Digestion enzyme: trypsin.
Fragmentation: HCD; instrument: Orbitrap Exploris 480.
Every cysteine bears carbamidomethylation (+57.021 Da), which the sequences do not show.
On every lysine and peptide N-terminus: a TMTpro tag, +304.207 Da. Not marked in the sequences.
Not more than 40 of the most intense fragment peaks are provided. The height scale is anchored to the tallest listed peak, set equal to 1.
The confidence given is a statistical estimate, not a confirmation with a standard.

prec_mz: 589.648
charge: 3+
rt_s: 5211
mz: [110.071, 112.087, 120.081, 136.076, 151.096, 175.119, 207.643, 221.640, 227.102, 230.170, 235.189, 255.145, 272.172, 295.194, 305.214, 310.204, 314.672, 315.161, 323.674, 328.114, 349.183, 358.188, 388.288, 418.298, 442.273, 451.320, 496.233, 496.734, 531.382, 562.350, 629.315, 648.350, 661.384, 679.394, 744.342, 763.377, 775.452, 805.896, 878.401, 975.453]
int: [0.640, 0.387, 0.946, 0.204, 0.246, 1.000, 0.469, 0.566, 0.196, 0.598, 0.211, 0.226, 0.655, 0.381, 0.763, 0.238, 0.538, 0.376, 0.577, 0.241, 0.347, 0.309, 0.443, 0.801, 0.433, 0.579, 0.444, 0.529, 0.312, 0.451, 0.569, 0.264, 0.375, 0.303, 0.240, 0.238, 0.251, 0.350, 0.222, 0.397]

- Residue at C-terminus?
  Arginine, i.e. R.

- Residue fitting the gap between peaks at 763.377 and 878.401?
  The peaks are 115.024 apart, matching aspartate (D) with residue mass 115.027.

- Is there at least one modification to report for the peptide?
  No, there is none to report.

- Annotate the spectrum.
  imm(R-NH3) = 112.087, y1 = 175.119, tag ion = 305.214, y5 = 648.350, b4-H2O = 661.384, b4 = 679.394, y6 = 763.377, y7 = 878.401, y8 = 975.453

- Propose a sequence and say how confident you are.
  TATTLPDDMITQR
Confidence: 99%
Could also be: none

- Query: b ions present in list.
  b4.

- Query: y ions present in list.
  y1, y5, y6, y7 and y8.